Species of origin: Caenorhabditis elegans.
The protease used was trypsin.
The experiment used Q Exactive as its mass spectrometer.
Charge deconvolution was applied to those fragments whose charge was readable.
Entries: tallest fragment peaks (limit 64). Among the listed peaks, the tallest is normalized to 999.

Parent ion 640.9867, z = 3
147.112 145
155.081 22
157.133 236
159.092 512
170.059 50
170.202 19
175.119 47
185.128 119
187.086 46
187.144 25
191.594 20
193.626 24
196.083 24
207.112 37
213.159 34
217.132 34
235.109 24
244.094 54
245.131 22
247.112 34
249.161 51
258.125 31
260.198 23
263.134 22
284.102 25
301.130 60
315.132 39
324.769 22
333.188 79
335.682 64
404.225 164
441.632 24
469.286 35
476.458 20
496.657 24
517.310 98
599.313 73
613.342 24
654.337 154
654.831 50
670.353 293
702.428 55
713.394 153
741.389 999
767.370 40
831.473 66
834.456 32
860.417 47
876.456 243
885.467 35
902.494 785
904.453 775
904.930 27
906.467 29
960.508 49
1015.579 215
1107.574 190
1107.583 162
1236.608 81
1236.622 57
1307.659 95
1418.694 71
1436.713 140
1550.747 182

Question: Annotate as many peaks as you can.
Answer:
- y1 +R, 175.119
- y3 +SA, 333.188
- y4 +A, 404.225
- y5 +L, 517.310
- y6 +K(+57.02), 702.428
- y7 +E, 831.473
- y8 +E, 960.508
- y9 +F, 1107.583
- y10 +E, 1236.622
- y11 +A, 1307.659
- y11++, 654.337
- y12 +E, 1436.713
- y13 +N, 1550.747
- b2 +IA, 185.128
- y12-H2O, 1418.694
- y13-NH3++, 767.370
- a2, 157.133
- internal NEA, 315.132
- imm. W, 159.092

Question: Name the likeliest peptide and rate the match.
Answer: IAWNEAEFEEK(+57.02)LASAR, probable